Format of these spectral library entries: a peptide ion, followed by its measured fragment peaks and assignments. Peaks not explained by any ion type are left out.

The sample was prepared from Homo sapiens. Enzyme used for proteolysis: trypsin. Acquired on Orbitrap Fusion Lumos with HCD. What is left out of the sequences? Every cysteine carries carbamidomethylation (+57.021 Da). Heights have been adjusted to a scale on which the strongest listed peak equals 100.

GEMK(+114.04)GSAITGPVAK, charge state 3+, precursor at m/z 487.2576
129.101 12 y1-H2O
147.112 5 y1
155.081 4 internal GP
159.075 16 a2
169.132 9 internal PV-CO
187.070 15 b2
197.128 5 internal PV
200.139 3 y2-H2O
207.639 4 y4²⁺
215.138 3 internal IT
218.149 19 y2
254.149 5 internal GPV
256.129 4 internal TGP
268.166 4 internal PVA
300.164 3 internal K(+114.04)G
325.186 4 internal GPVA
355.195 6 internal TGPV
374.182 5 internal MK(+114.04)
414.270 19 y4
458.235 13 internal K(+114.04)GSA
471.291 43 y5
571.831 3 y11²⁺
572.339 100 y6
685.423 16 y7
756.458 4 y8
757.328 7 b7-H2O
775.338 28 b7
900.514 11 y10
Confidence: very high, 99%